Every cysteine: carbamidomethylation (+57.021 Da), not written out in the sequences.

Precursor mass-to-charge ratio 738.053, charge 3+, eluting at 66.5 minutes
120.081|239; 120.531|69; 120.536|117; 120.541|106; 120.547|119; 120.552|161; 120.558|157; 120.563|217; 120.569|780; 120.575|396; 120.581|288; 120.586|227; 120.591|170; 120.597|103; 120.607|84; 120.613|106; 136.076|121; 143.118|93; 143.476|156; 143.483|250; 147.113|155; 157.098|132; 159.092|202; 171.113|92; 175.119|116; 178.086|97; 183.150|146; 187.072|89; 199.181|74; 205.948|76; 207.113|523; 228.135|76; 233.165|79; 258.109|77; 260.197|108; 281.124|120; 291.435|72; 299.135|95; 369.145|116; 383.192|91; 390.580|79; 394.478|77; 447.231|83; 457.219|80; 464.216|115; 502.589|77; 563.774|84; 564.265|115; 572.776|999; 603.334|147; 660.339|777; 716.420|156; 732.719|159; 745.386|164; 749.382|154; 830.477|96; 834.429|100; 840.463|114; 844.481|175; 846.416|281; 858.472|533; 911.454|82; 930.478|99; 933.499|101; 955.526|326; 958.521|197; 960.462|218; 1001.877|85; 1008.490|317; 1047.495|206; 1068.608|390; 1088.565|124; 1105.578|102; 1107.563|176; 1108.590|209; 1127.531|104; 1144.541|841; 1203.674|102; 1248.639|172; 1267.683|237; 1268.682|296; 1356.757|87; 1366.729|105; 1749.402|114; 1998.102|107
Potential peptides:
1) GLGFLQEIPIPSNWPVDAMK (prob. 99%)
Modifications: none; Molecular formula: C103H158N24O28S; Calculated mass: 2211.1398 Da; Bonds covered: 12 of 19; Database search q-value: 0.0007; Protein's organism: Caenorhabditis elegans; Measured neutral mass: 2211.137 Da
Annotation: immonium F = 120.081; a2 = 143.118; y1 = 147.113; immonium W = 159.092; b2 = 171.113; b3 = 228.135; int. PSN-H2O = 281.124; int. PSN = 299.135; int. PVDA = 383.192; y4 = 464.216; y10-H2O++ = 563.774; y10-NH3++ = 564.265; y10++ = 572.776; y6 = 660.339; b7 = 745.386; a8 = 830.477; b8-H2O = 840.463; y7 = 846.416; b8 = 858.472; b9 = 955.526; y8 = 960.462; y9 = 1047.495; b10 = 1068.608; y10 = 1144.541; b13 = 1366.729

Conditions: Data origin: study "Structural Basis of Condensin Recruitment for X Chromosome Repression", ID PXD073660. Species of origin: Caenorhabditis elegans. Sample details: treatment: BS3 cross-linking; dose: 0.5 mM BS3; extract: in-gel trypsin digest of cross-linked bands. Digest: trypsin. The measurements were made on Orbitrap Ascend.